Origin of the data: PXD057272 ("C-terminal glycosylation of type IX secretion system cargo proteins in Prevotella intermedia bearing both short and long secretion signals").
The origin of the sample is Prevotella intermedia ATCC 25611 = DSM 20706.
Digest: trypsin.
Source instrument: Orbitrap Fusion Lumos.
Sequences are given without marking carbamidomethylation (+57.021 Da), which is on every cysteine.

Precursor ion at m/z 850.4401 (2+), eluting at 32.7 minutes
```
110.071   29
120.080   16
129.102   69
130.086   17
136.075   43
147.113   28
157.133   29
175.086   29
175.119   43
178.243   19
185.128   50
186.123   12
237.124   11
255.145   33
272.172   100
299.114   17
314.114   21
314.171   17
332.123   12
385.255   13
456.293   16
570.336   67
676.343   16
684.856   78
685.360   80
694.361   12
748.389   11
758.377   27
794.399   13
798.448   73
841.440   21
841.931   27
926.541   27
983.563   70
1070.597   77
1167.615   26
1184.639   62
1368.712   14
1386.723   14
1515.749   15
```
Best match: LAEW(+15.99)NSGKLDNAIPR (90%)
Modifications: oxidation on W4; Elemental formula: C74H118N22O24; Monoisotopic mass: 1698.8689 Da; Explained intensity: 76%; Cleavages seen: 13 of 14; Observed mass: 1698.866 Da
Matched peaks: [(157.133, "a2"), (175.119, "y1"), (185.128, "b2"), (186.123, "internal GK"), (255.145, "y2-NH3"), (272.172, "y2"), (314.114, "internal EW(+15.99)-H2O"), (314.171, "b3"), (332.123, "internal EW(+15.99)"), (385.255, "y3"), (456.293, "y4"), (570.336, "y5"), (684.856, "y12-H2O++"), (685.360, "y6"), (758.377, "y13++"), (798.448, "y7"), (841.440, "p-H2O++"), (841.931, "p-NH3++"), (926.541, "y8"), (983.563, "y9"), (1070.597, "y10"), (1167.615, "y11-NH3"), (1184.639, "y11"), (1368.712, "y12-H2O"), (1386.723, "y12"), (1515.749, "y13")]